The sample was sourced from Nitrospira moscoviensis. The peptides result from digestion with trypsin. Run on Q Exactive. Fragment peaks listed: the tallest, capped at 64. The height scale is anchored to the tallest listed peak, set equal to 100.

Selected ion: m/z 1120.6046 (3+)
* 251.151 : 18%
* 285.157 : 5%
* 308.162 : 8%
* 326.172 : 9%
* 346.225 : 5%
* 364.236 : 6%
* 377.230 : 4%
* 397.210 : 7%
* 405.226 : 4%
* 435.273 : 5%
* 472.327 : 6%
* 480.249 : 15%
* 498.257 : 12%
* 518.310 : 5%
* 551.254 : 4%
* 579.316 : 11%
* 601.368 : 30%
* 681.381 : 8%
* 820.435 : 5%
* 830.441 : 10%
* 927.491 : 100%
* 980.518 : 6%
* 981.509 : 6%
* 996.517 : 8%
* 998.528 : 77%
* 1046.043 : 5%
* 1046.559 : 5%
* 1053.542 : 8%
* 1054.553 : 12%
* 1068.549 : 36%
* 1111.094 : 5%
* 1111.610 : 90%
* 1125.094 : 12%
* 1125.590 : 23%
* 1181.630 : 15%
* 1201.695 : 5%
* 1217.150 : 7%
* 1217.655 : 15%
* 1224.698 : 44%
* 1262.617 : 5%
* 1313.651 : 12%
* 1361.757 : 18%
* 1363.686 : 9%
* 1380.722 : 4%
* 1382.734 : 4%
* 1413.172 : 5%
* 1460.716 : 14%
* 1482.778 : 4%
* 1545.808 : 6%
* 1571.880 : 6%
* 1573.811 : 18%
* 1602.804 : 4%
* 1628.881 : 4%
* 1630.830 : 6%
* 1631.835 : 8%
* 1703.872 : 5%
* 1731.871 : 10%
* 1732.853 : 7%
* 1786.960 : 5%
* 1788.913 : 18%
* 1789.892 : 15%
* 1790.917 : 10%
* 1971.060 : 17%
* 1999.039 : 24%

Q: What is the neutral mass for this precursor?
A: It is 3358.792 Da, since (m/z − 1.00728) × 3 gives that value.

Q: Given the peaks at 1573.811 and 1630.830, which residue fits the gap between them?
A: The observed gap, 57.019, agrees with the residue mass of glycine (G), 57.021.

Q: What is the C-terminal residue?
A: Arginine, written R.

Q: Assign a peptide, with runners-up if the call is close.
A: (pyro)-QTIATVENRGPYFIGTGPIHLIAPGGDELIAR (0.99)

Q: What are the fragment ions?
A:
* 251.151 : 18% [int(IH)]
* 285.157 : 5% [unassigned]
* 308.162 : 8% [b3-H2O]
* 326.172 : 9% [b3]
* 346.225 : 5% [unassigned]
* 364.236 : 6% [int(IHL)]
* 377.230 : 4% [unassigned]
* 397.210 : 7% [b4]
* 405.226 : 4% [int(GPIH)]
* 435.273 : 5% [int(HLIA)]
* 472.327 : 6% [y4]
* 480.249 : 15% [b5-H2O]
* 498.257 : 12% [b5]
* 518.310 : 5% [unassigned]
* 551.254 : 4% [unassigned]
* 579.316 : 11% [b6-H2O]
* 601.368 : 30% [y5]
* 681.381 : 8% [y13(2+)]
* 820.435 : 5% [unassigned]
* 830.441 : 10% [y8]
* 927.491 : 100% [y9]
* 980.518 : 6% [y10-H2O]
* 981.509 : 6% [y10-NH3]
* 996.517 : 8% [b9]
* 998.528 : 77% [y10]
* 1046.043 : 5% [unassigned]
* 1046.559 : 5% [unassigned]
* 1053.542 : 8% [b10]
* 1054.553 : 12% [unassigned]
* 1068.549 : 36% [b20(2+)]
* 1111.094 : 5% [unassigned]
* 1111.610 : 90% [y11]
* 1125.094 : 12% [b21(2+)]
* 1125.590 : 23% [b21(2+) M+1]
* 1181.630 : 15% [b22(2+)]
* 1201.695 : 5% [unassigned]
* 1217.150 : 7% [b23(2+)]
* 1217.655 : 15% [b23(2+) M+1]
* 1224.698 : 44% [y12]
* 1262.617 : 5% [unassigned]
* 1313.651 : 12% [b12]
* 1361.757 : 18% [y13]
* 1363.686 : 9% [unassigned]
* 1380.722 : 4% [unassigned]
* 1382.734 : 4% [unassigned]
* 1413.172 : 5% [unassigned]
* 1460.716 : 14% [b13]
* 1482.778 : 4% [unassigned]
* 1545.808 : 6% [a14]
* 1571.880 : 6% [y15]
* 1573.811 : 18% [b14]
* 1602.804 : 4% [unassigned]
* 1628.881 : 4% [unassigned]
* 1630.830 : 6% [b15]
* 1631.835 : 8% [b15 M+1]
* 1703.872 : 5% [a16]
* 1731.871 : 10% [b16]
* 1732.853 : 7% [unassigned]
* 1786.960 : 5% [y18]
* 1788.913 : 18% [b17]
* 1789.892 : 15% [unassigned]
* 1790.917 : 10% [unassigned]
* 1971.060 : 17% [unassigned]
* 1999.039 : 24% [b19]